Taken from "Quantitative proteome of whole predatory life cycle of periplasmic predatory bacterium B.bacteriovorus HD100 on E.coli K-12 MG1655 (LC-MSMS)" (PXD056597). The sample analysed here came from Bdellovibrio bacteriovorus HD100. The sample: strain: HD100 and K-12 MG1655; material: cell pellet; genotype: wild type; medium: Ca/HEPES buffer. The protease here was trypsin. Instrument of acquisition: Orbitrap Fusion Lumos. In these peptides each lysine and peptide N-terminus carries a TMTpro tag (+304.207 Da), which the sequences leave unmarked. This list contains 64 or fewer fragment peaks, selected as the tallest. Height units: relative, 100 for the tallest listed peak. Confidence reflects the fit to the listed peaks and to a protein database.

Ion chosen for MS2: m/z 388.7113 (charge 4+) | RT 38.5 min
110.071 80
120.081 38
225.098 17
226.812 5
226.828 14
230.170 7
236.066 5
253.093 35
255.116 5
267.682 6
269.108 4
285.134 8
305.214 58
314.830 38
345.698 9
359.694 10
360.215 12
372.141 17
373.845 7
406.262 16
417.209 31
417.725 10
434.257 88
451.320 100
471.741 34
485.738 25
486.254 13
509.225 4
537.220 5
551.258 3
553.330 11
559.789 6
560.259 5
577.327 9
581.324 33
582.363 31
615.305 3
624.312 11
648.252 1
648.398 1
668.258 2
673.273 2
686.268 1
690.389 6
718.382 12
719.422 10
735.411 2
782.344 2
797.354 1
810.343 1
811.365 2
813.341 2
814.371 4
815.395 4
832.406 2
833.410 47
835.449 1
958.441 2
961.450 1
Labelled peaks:
| m/z | ion |
|---|---|
| 451.320 | y(1) |
| 582.363 | y(2) |
| 719.422 | y(3) |
| 360.215 | y(3)++ |
| 417.725 | y(4)++ |
| 486.254 | y(5)++ |
| 559.789 | y(6)++ |
| 434.257 | b(1) |
| 581.324 | b(2) |
| 718.382 | b(3) |
| 359.694 | b(3)++ |
| 833.410 | b(4) |
| 417.209 | b(4)++ |
| 485.738 | b(5)++ |
| 551.258 | b(6)++ |
| 815.395 | b(4)-H2O |
| 406.262 | a(1) |
| 553.330 | a(2) |
| 690.389 | a(3) |
| 225.098 | internal-HD-CO |
| 253.093 | internal-HD |
| 269.108 | internal-HM |
| 285.134 | internal-FH |
| 537.220 | internal-FHDH |
| 110.071 | immonium H |
| 120.081 | immonium F |
| 305.214 | cleaved tag |
Possible identities:
1. EFHDHMK (99%)
Mods: only the fixed ones
Chemical formula: C57[13C]14H108N14[15N]4O18S
Calculated mass: 1550.8161 Da
Precursor error: +0.0 ppm
Share of listed intensity explained: 77%
From protein: MFS transporter (Bd2185, Q6ML38)
Protein positions: 141-147
Species: Bdellovibrio bacteriovorus
Neutral mass: 1550.816 Da
Order taken from the database: none